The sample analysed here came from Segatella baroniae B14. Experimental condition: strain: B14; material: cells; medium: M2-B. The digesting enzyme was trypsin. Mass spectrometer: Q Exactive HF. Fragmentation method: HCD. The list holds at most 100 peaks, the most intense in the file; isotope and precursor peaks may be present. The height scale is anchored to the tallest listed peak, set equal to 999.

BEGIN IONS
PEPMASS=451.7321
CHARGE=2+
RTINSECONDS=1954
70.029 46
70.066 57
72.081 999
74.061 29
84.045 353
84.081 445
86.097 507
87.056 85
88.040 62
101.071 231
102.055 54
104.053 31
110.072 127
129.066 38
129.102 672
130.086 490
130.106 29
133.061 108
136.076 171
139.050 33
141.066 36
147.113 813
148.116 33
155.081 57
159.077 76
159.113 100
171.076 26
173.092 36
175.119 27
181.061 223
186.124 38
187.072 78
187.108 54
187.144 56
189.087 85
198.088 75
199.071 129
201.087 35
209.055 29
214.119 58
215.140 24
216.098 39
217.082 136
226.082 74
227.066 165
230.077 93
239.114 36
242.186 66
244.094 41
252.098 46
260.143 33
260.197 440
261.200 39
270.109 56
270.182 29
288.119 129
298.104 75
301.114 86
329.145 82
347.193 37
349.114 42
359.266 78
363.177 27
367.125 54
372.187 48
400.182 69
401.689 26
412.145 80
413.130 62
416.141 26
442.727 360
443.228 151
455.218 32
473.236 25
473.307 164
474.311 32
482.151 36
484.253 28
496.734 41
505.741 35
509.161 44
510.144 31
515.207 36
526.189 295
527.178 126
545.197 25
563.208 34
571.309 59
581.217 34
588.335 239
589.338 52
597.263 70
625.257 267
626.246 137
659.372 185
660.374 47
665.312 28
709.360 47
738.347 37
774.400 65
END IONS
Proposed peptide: QDADNVLK, confident, 99%
Chemical formula: C37H63N11O15
Mass error: -1.0 ppm
Explained intensity: 75%
Protein: Putative tetratricopeptide repeat domain protein (PBR_1916, D8DZ11)
Position in protein: 151-158
Species: Segatella baroniae
Observed mass: 901.450 Da
Order not fixed by the main ion series: none
Annotation: immonium V (72.081), y(1) (147.113), y(1)-H2O (129.102), immonium L/I (86.097), y(1)-NH3 (130.086), immonium K-NH3 (84.081), y(2) (260.197), precursor-H2O++ (442.727), immonium Q-NH3 (84.045), b(5)-H2O (526.189), b(6)-H2O (625.257), y(5) (588.335), a(1) (101.071), y(6) (659.372), b(2)-NH3 (227.066), y(4) (473.307), precursor-H2O++ 13C (443.228), b(6)-NH3 (626.246), b(5)-NH3 (527.178), int. DN (230.077), int. ADN (301.114), immonium N (87.056), int. DNV (329.145), b(4)-H2O (412.145), y(3) (359.266), int. DA (187.072), int. DA-CO (159.077), b(3)-NH3 (298.104), b(2)-H2O (226.082), int. ADNV (400.182), y(2)-H2O (242.186), y(7) (774.400), immonium D (88.040), b(4)-NH3 (413.130), y(5)-NH3 (571.309), int. NV (214.119), y(5) 13C (589.338), y(6) 13C (660.374), b(2) (244.094), a(2) (216.098), y(2) 13C (261.200), int. NV-CO (186.124), b(7)-H2O (738.347), y(1) 13C (148.116), y(4) 13C (474.311), y(1)-H2O 13C (130.106), int. DADN (416.141)